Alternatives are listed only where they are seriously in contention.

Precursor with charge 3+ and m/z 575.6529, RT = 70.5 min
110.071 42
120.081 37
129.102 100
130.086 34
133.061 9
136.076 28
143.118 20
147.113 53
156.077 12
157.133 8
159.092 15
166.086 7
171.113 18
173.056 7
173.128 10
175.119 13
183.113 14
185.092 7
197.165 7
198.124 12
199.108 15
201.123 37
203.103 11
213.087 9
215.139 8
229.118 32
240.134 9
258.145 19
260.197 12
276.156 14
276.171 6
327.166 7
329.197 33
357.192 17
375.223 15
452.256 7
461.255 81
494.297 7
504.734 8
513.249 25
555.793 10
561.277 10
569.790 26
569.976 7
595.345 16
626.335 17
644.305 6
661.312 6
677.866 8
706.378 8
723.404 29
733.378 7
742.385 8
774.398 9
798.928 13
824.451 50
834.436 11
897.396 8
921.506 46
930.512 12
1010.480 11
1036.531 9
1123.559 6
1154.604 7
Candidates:
  KLESISHDDLLVVEK	99%
Formula: C76H129N19O26 | Precursor mass error: +0.7 ppm | Protein match: Myoferlin (MYOF, F1N3I4) | Location: 552-566 | Precursor neutral mass: 1723.937 Da
Interpreted peaks:
* 147.11 = y1
* 276.16 = y2
* 375.22 = y3
* 930.51 = y8
* 1154.60 = y10
* 677.87 = y12^2+
* 742.39 = y13^2+
* 798.93 = y14^2+
* 513.25 = b9^2+
* 569.79 = b10^2+
* 626.34 = b11^2+
* 129.10 = y1-18
* 130.09 = y1-17
* 258.15 = y2-18
* 733.38 = y13-18^2+
* 504.73 = b9-17^2+
* 561.28 = b10-17^2+
* 569.98 = parent-17^3+
* 110.07 = H immonium
Probably co-isolated: LDPTQTSFLK (2+), giving b2 229.12, y2 260.20, y4 494.30, y5 595.35, y6 723.40, y7 824.45, y8 921.51, y9 1036.53

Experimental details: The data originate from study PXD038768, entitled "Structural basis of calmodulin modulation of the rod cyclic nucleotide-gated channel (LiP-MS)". Species of origin: Bos taurus. Recorded for this sample: material: rod outer segment membranes. The proteins had been digested by trypsin. Fragmentation was carried out by HCD, with Orbitrap Exploris 480 as the instrument.